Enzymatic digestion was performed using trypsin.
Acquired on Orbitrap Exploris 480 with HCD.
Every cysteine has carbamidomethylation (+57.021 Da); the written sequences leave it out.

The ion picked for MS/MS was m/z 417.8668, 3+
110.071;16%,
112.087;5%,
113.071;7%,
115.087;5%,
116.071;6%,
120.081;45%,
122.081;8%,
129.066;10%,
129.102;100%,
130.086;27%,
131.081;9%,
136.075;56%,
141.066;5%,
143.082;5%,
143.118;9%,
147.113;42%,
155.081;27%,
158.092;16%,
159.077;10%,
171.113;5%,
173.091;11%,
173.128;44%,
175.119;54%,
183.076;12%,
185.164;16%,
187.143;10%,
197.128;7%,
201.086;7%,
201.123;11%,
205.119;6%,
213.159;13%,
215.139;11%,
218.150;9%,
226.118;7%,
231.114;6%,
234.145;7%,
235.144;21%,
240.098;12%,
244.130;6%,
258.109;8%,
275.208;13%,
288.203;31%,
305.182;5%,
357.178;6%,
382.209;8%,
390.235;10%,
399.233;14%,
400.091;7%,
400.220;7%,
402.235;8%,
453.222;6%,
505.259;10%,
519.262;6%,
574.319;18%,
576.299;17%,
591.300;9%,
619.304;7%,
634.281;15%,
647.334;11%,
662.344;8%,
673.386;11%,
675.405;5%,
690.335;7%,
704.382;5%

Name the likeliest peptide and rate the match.
1. EAEQFAADDKK 0.99

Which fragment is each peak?
imm F = 120.081, y1-H2O = 129.102, y1-NH3 = 130.086, y1 = 147.113, a2 = 173.091, b2-H2O = 183.076, b2 = 201.086, y4-H2O²⁺ = 244.130, internal AAD = 258.109, y2 = 275.208, y3 = 390.235, y8-NH3²⁺ = 453.222, y4 = 505.259, y5 = 576.299, y6 = 647.334

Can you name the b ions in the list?
b2.

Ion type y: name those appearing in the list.
y1, y2, y3, y4, y5 and y6.

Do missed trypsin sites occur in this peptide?
The missed-cleavage count is 1, with no cut after K10.

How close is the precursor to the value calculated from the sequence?
The deviation from the calculated m/z of 417.8666 is +0.5 ppm.